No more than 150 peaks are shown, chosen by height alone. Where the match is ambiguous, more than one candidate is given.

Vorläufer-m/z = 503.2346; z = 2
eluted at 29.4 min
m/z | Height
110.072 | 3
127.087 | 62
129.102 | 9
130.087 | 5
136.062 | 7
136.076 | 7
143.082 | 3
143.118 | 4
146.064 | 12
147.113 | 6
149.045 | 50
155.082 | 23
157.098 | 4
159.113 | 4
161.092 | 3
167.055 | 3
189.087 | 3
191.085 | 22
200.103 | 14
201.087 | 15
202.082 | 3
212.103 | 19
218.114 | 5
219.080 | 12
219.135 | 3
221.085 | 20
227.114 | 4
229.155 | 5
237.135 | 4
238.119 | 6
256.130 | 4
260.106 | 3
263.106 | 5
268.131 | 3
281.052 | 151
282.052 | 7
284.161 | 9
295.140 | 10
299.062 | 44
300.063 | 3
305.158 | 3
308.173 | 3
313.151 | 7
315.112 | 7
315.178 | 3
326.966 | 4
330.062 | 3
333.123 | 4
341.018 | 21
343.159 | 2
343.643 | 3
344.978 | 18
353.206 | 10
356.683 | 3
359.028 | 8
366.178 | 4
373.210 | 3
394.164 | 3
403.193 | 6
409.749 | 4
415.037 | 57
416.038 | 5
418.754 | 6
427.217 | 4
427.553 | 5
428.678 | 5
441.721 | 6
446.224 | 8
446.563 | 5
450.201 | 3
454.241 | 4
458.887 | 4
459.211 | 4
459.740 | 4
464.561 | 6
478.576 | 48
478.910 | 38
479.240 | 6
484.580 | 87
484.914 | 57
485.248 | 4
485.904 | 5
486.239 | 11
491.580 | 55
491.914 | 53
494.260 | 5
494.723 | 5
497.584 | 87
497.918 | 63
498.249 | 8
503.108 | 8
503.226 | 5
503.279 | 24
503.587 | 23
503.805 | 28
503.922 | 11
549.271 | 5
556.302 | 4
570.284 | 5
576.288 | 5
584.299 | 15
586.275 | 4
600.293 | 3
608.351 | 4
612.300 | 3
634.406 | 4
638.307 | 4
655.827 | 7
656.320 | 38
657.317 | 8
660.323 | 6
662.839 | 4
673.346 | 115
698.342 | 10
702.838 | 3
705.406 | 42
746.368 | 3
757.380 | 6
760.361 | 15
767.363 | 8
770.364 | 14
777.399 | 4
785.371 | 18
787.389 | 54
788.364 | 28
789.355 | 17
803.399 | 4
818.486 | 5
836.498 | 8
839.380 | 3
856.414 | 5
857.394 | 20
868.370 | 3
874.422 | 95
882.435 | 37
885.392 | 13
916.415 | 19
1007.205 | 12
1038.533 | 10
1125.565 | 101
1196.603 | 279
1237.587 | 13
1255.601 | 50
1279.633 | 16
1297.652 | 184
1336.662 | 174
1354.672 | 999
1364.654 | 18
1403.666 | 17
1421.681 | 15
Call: MSNPRAMQA
Assignment confidence: 90%
Other candidates: nothing close
Mods: none
Formula: C39H68N14O13S2
Precursor mass error: +1.5 ppm
Intensity explained: 12%
Cleavages seen: 7 of 8
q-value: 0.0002
Precursor neutral mass: 1004.455 Da
Identified fragments:
* 191.085 = a2
* 200.103 = y2-H2O
* 201.087 = y2-NH3
* 218.114 = y2
* 219.080 = b2
* 315.112 = b3-H2O
* 333.123 = b3
* 450.201 = b8-NH3++
* 494.723 = precursor-NH3++
* 576.288 = y5
* 586.275 = b5
* 656.320 = y6-NH3
* 657.317 = y6-NH3 13C
* 673.346 = y6
* 770.364 = y7-NH3
* 787.389 = y7
* 856.414 = y8-H2O
* 857.394 = y8-NH3
* 874.422 = y8
* 916.415 = b8

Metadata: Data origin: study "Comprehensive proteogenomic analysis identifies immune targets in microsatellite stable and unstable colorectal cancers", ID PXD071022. The sample was taken from Homo sapiens. Sample details: material: primary tumor tissue (colon); clinical group: gastrointestinal stromal tumor; extract: HLA class I peptides (W6/32 immunoprecipitation). The peptides were not produced by a protease digestion step. Measurements were performed with Orbitrap Ascend as the instrument.